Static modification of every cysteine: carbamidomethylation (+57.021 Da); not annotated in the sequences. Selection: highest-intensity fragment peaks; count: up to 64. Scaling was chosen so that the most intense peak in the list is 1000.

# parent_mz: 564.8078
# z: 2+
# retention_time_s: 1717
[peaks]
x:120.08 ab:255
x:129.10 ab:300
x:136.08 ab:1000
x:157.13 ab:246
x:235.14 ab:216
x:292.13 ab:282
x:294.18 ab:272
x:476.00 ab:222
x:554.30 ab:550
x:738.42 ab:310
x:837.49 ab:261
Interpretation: GAYVALPYFK
Confidence: 90%
Formula: C57H81N11O13
Monoisotopic mass: 1127.6015 Da
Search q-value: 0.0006
Precursor neutral mass: 1127.601 Da
Stretches of unproven order: G1-Y3, A5-L6, P7-Y8, F9-K10
Explained peaks:
* 120.08 = immonium F
* 129.10 = y(1)-H2O
* 136.08 = immonium Y
* 292.13 = b(3)
* 294.18 = y(2)
* 554.30 = y(4)
* 738.42 = y(6)
* 837.49 = y(7)

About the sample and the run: Proteins briefly run into SDS-PAGE, excised as a single band, trypsin-digested; peptides analysed by LC-MS/MS on an Orbitrap Astral. Proteins were proteolysed with trypsin. The instrument used was Orbitrap Astral.